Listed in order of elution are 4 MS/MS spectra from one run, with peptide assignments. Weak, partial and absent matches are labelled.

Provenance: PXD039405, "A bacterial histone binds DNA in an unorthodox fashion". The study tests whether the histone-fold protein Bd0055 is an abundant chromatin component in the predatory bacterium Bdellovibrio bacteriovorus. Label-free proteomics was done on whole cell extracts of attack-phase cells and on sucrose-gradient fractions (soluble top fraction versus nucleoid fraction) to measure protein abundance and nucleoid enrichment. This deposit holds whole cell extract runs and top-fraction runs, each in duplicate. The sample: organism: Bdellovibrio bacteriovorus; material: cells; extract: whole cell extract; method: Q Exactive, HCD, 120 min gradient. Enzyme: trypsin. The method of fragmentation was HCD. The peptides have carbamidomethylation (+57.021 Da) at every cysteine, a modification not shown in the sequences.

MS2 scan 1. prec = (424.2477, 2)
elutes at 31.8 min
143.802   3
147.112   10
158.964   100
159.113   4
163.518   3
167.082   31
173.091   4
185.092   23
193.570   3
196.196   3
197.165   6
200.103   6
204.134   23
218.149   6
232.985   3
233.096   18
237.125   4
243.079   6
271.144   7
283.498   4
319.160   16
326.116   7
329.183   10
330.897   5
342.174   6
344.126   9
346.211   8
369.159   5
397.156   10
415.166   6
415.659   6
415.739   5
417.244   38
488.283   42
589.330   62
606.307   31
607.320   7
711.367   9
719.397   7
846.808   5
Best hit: KITSVDGK - 75%
Ion assignments:
143.802   3 ?
147.112   10 y1
158.964   100 ?
159.113   4 ?
163.518   3 ?
167.082   31 ?
173.091   4 ?
185.092   23 ?
193.570   3 ?
196.196   3 ?
197.165   6 ?
200.103   6 ?
204.134   23 y2
218.149   6 ?
232.985   3 ?
233.096   18 ?
237.125   4 ?
243.079   6 ?
271.144   7 ?
283.498   4 ?
319.160   16 y3
326.116   7 ?
329.183   10 ?
330.897   5 ?
342.174   6 ?
344.126   9 ?
346.211   8 ?
369.159   5 ?
397.156   10 ?
415.166   6 ?
415.659   6 ?
415.739   5 ?
417.244   38 ?
488.283   42 ?
589.330   62 ?
606.307   31 y6
607.320   7 ?
711.367   9 ?
719.397   7 y7
846.808   5 ?

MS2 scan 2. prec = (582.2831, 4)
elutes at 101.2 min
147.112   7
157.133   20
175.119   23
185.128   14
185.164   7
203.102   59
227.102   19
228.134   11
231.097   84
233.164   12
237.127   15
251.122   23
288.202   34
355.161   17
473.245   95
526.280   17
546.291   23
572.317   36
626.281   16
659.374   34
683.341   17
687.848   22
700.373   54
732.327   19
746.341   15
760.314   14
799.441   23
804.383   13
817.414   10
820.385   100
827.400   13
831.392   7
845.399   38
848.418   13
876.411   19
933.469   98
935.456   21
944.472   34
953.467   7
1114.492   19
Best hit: ITHIDSSNYFSSESLVEELR - 25%
Ion assignments:
147.112   7 ?
157.133   20 ?
175.119   23 y1
185.128   14 ?
185.164   7 ?
203.102   59 ?
227.102   19 ?
228.134   11 ?
231.097   84 ?
233.164   12 ?
237.127   15 ?
251.122   23 ?
288.202   34 y2
355.161   17 ?
473.245   95 ?
526.280   17 ?
546.291   23 y4
572.317   36 ?
626.281   16 ?
659.374   34 ?
683.341   17 ?
687.848   22 ?
700.373   54 ?
732.327   19 b13-18^2
746.341   15 ?
760.314   14 ?
799.441   23 ?
804.383   13 ?
817.414   10 ?
820.385   100 ?
827.400   13 ?
831.392   7 ?
845.399   38 ?
848.418   13 ?
876.411   19 ?
933.469   98 ?
935.456   21 ?
944.472   34 ?
953.467   7 ?
1114.492   19 ?

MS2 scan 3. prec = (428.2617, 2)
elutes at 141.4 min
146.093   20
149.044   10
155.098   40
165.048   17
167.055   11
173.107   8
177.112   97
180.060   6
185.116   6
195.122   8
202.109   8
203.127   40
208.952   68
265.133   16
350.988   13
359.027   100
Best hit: not identified

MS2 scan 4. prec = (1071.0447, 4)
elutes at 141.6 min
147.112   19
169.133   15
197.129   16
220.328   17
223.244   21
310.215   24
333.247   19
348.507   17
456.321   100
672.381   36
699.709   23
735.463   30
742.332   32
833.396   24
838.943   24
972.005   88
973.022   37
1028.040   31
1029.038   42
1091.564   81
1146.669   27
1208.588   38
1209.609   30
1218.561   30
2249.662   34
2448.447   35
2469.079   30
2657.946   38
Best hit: no confident match